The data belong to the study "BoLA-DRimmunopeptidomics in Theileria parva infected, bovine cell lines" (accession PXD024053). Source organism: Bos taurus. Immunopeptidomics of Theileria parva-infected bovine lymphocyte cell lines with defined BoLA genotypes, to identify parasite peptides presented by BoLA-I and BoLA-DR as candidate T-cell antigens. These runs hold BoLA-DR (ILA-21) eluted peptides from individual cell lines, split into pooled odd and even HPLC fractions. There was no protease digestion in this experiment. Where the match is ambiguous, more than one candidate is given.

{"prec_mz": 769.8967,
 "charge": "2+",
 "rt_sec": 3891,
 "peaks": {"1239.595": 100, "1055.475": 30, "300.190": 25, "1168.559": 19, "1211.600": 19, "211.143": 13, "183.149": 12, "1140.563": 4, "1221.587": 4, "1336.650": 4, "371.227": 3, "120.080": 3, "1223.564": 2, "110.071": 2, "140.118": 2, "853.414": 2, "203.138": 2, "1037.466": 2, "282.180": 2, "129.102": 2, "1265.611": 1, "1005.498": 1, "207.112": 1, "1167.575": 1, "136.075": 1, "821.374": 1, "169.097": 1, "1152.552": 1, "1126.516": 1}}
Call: SFSFRVESDIAPIA
Conf.: 90%
Lower-ranked matches: none in contention
Mods: none
Molecular formula: C70H107N17O22
Calculated mass: 1537.7777 Da
Explained intensity: 94%
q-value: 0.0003
Protein match: Pregnancy zone protein (LOC506828, F1MJK3)
Stretches of unproven order: S1-E7, S8-D9, I13-A14
Peak identities: 203.138 = y2; 300.190 = y3; 371.227 = y4; 853.414 = b7; 1055.475 = b9; 1168.559 = b10; 1239.595 = b11; 1336.650 = b12; 282.180 = y3-H2O; 1037.466 = b9-H2O; 1221.587 = b11-H2O; 207.112 = a2; 1140.563 = a10; 1211.600 = a11; 169.097 = internal AP; 183.149 = internal PI-CO; 211.143 = internal PI; 120.080 = immonium F